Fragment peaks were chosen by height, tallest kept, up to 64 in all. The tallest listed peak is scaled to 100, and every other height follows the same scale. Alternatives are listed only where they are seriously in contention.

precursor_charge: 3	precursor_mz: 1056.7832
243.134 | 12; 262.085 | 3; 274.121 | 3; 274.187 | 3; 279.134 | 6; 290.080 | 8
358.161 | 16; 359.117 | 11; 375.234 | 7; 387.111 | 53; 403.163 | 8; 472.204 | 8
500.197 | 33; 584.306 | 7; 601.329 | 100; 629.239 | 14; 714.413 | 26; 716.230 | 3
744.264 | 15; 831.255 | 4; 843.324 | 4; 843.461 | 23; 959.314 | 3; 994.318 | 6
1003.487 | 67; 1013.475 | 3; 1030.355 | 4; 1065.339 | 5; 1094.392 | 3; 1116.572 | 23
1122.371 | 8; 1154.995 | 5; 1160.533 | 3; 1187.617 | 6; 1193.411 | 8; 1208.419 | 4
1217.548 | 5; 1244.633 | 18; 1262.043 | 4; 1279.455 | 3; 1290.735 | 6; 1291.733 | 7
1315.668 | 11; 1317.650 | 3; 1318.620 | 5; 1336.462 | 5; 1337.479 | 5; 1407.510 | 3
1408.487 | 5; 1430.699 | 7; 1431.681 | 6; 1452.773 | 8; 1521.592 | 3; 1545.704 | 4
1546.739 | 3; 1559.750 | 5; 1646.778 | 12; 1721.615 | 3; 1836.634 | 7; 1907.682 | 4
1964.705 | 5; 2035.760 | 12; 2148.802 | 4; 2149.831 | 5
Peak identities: {"274.187": "y2 +VR", "375.234": "y3 +T", "601.329": "y5 +PE", "714.413": "y6 +I", "843.461": "y7 +E", "1003.487": "y8 +C[Carbamidomethyl]", "1116.572": "y9 +I", "1187.617": "y10 +A", "1244.633": "y11 +G", "1315.668": "y12 +A", "1430.699": "y13 +D", "1559.750": "y14 +E", "1646.778": "y15 +S", "1154.995": "y20²⁺", "1262.043": "y22²⁺ +DV", "584.306": "y5-NH3", "243.134": "int LE", "262.085": "int C[Carbamidomethyl]E-CO", "274.121": "int IC[Carbamidomethyl]", "290.080": "int C[Carbamidomethyl]E", "358.161": "int LED", "403.163": "int IC[Carbamidomethyl]E"}
Rank 1: C[Carbamidomethyl]GWLEDVYDC[Carbamidomethyl]SHSEDAGAIC[Carbamidomethyl]EIPETVR [0.99]
Elemental formula: C132H198N36O49S3; Precursor error: +0.2 ppm; Explained intensity: 55%; Cleavages seen: 15 of 26; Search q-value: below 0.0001

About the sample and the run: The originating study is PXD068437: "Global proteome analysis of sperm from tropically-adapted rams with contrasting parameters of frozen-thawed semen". The origin of the sample is Ovis aries. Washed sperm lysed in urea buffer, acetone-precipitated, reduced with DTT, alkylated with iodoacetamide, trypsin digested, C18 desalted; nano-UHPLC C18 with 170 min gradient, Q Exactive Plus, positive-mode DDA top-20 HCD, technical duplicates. Conditions of this sample: strain: hair sheep. The proteins had been digested by trypsin. Source instrument: Q Exactive Plus.